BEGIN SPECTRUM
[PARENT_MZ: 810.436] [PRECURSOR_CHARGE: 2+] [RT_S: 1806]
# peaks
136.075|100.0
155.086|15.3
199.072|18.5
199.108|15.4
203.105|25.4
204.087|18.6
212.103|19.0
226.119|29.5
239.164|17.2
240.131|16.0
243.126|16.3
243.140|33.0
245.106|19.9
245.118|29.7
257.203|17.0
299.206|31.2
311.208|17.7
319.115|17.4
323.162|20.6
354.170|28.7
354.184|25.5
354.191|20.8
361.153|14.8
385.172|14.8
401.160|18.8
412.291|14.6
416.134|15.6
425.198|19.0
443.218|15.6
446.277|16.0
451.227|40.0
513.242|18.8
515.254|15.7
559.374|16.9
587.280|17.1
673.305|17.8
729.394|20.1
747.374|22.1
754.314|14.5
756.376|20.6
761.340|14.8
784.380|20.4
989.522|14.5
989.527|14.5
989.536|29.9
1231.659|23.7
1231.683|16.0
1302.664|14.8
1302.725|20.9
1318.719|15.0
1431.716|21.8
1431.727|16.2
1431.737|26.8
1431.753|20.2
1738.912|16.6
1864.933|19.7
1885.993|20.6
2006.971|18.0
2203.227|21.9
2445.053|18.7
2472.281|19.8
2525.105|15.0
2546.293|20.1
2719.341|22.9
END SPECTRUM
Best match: IGKIFTAEELEAEIG, probability 0.90
Modifications: none; Chemical formula: C73H118N16O25; Calculated mass: 1618.8454 Da; Intensity explained: 9%; Cleavages seen: 6 of 14; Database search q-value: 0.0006; Taxon: Homo sapiens; Measured neutral mass: 1618.857 Da; Order not shown by the fragments: I1-K3, F5-E9, L10-E11, I14-G15
Ion assignments: 299.206 -> b3; 1431.737 -> b13; 1231.659 -> b11; 1302.664 -> b12; 412.291 -> b4; 989.527 -> b9

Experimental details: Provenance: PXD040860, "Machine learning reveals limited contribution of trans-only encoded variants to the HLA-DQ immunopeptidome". The biological material was derived from Homo sapiens. The sample: run type: fraction series; strain: IHW09060; material: HLA-homozygous B lymphoblastoid cells; medium: RPMI with 15% fetal bovine serum and sodium pyruvate; extract: HLA-DQ-bound peptides (SPVL3 antibody affinity eluate); fraction: RP-HPLC fraction 24. Enzyme field: none; sample not digested. Spectra from TripleTOF 5600.